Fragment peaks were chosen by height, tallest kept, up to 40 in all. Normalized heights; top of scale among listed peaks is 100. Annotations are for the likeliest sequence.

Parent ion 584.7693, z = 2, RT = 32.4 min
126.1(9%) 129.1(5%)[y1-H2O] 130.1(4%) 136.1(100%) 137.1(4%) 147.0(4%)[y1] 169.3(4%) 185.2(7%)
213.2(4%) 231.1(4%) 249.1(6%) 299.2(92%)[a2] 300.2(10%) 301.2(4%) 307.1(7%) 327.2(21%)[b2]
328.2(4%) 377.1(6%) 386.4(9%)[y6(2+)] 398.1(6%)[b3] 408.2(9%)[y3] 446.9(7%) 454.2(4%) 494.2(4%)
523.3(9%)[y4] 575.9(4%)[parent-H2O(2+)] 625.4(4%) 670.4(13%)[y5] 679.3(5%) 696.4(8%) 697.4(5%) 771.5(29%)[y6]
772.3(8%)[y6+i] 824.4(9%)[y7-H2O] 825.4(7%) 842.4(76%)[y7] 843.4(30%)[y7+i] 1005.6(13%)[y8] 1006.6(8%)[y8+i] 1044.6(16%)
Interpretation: YYATFDNFK
Assignment confidence: very strong
Other contenders: nothing close
Modified residues: none | Theoretical neutral mass: 1167.5237 Da | Precursor mass error: +0.3 ppm | Explained intensity: 60% | Backbone bonds with an ion: 7 of 8 | Protein match: Putative solute-binding component of ABC transporter (Ccel_1987, B8I3J2) | Species: Ruminiclostridium cellulolyticum | Stretches of unproven order: N7-F8

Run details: Recorded for this sample: organism: Ruminiclostridium cellulolyticum + Desulfovibrio vulgaris + Methanospirillum hungatei + Methanosaeta concilii; strain: H10 + Hildenborough + JF-1 + GP6; material: cells (quad-culture cell pellet); medium: modified VM medium with 10 g/L cellulose. The peptides come from proteins digested with trypsin. How were the spectra acquired? On LTQ Orbitrap Elite, using HCD. Low-resolution MS/MS; allow 0.5 m/z on fragment masses.